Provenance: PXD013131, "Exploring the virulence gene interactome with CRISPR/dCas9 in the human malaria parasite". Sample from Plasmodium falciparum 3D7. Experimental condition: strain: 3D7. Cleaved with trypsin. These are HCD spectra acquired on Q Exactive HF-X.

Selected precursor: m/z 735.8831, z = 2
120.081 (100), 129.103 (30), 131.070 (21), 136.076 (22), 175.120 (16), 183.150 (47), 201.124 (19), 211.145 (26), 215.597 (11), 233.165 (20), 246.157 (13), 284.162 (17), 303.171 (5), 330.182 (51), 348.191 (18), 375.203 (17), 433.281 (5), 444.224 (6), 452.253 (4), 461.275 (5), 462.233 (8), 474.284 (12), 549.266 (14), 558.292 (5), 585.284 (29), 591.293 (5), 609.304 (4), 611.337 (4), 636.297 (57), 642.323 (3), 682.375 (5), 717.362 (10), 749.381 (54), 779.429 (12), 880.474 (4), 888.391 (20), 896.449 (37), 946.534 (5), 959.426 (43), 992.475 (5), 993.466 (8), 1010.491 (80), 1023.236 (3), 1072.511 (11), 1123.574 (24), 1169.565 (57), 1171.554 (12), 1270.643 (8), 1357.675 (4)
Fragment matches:
| m/z | ion |
|---|---|
| 120.081 | imm(F) |
| 175.120 | y1 |
| 201.124 | b2 |
| 246.157 | y2 |
| 330.182 | b3-H2O |
| 348.191 | b3 |
| 375.203 | y3 |
| 433.281 | a4 |
| 444.224 | y4-H2O |
| 461.275 | b4 |
| 462.233 | y4 |
| 549.266 | y5 |
| 558.292 | b5-NH3 |
| 636.297 | y6 |
| 749.381 | y7 |
| 896.449 | y8 |
| 992.475 | y9-H2O |
| 993.466 | y9-NH3 |
| 1010.491 | y9 |
| 1123.574 | y10 |
| 1270.643 | y11 |
| 1357.675 | y12 |
Hits:
1) LSFINFISSSEAR, high
Precursor mass error: +0.1 ppm
Cleavages seen: 12 of 12
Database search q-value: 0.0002
Protein's organism: Plasmodium falciparum
Precursor neutral mass: 1469.752 Da